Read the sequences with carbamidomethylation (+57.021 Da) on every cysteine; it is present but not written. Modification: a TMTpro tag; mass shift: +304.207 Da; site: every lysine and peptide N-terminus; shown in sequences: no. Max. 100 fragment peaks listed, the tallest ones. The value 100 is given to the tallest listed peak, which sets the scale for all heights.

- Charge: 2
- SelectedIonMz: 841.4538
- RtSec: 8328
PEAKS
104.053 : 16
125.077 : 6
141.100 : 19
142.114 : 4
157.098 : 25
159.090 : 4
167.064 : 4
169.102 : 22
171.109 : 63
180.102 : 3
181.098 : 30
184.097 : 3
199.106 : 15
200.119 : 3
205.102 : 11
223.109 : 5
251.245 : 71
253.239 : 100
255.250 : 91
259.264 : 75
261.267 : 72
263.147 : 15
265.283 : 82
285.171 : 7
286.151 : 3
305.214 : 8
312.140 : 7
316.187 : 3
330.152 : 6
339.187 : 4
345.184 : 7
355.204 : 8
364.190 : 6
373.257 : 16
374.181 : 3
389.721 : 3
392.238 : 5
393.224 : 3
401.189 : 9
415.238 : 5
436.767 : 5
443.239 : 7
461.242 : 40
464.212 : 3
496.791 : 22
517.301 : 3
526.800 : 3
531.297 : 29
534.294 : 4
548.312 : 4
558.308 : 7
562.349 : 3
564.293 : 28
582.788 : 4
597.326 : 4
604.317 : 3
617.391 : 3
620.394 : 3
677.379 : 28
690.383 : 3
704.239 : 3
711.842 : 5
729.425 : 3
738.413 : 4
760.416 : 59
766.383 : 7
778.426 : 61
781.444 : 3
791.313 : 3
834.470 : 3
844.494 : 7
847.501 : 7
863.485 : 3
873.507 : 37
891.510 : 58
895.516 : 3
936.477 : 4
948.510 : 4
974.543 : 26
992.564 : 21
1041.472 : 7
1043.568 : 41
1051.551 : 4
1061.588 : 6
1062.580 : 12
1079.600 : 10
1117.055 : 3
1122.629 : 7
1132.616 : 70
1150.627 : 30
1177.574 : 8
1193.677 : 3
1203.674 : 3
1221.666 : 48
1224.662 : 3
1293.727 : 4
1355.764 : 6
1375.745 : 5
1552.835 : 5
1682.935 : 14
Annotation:
y3	364.190
y4	461.242
b3	564.293
b4	677.379
b5	778.426
b6	891.510
b7	992.564
b8	1079.600
b9	1150.627
b10	1221.666
b5-H2O	760.416
b6-H2O	873.507
b7-H2O	974.543
b8-H2O	1061.588
b9-H2O	1132.616
a9	1122.629
a10	1193.677
internal TLT	316.187
M immonium	104.053
tag ion	305.214
Best hit: SGDITLTSAAPTMI, probability 0.99
Theoretical neutral mass: 1680.8929 Da
Mass error: +0.1 ppm
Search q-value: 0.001
Neutral mass: 1680.893 Da
Termini: one end was not made by the enzyme
Stretches of unproven order: S1-D3, T12-I14

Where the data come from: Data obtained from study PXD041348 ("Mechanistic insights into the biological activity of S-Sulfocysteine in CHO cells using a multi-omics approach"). Biological source: Cricetulus griseus. Experimental condition: run type: fraction series; strain: CHO-K1 GS; material: cells; extract: tryptic peptides, high pH reversed-phase fraction; fraction: fraction 2. Proteolysis: trypsin. Acquisition instrument: timsTOF Pro.